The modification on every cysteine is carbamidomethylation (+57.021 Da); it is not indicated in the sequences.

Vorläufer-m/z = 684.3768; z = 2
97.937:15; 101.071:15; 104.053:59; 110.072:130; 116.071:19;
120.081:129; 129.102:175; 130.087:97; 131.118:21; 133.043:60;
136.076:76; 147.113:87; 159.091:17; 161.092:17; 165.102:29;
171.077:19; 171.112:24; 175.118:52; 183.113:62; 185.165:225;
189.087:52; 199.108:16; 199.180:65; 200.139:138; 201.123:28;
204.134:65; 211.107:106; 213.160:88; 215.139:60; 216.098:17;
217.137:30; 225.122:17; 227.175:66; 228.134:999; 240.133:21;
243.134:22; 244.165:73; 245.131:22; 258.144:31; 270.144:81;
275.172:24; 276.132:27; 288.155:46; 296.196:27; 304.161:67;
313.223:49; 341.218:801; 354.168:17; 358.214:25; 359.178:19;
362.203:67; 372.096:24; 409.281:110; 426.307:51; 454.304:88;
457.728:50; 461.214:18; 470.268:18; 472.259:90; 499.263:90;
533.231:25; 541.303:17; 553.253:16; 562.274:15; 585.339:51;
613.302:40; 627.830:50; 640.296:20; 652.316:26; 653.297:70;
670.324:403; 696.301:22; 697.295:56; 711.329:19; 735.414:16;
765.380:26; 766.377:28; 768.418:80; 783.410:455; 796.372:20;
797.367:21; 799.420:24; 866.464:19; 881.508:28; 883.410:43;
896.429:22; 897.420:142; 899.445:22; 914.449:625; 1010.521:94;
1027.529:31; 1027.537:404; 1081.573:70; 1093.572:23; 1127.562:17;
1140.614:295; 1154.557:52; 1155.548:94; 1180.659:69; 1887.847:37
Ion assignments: y1 +K at 147.113, y2 +G at 204.134, y3 +A at 275.172, y4 +S at 362.203, y5 +H at 499.263, y6 +N at 613.302, y7 +G at 670.324, y8 +I at 783.410, y9 +M at 914.449, y9²⁺ at 457.728, y10 +L at 1027.537, y11 +L at 1140.614, y12²⁺ +N at 627.830, b2 +IN at 228.134, b3 +L at 341.218, b4 +L at 454.304, b5 +M at 585.339, b10 at 1093.572, y1-H2O at 129.102, y1-NH3 at 130.087, y3-NH3 at 258.144, y7-H2O at 652.316, y7-NH3 at 653.297, y8-NH3 at 766.377, y9-H2O at 896.429, y9-NH3 at 897.420, y10-NH3 at 1010.521, b2-NH3 at 211.107, a2 at 200.139, a3 at 313.223, a4 at 426.307, internal IG at 171.112, internal LL-CO at 199.180, internal SAG at 216.098, internal LM-CO at 217.137, internal LL at 227.175, internal LM at 245.131, internal LLM at 358.214, internal NLLM at 472.259, M immonium at 104.053, H immonium at 110.072
Leading candidate: INLLMIGNHSAGK, very high
Calculated mass: 1366.7391 Da | Error: -0.0 ppm | Protein's organism: Nematostella vectensis | Precursor neutral mass: 1366.739 Da | Residues whose order the peaks leave open: none

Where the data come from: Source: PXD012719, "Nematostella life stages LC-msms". Sample from Nematostella vectensis. The proteins had been digested by trypsin. The mass spectrometer used for acquisition was Q Exactive. Note that fragments of known charge are reported as if singly charged.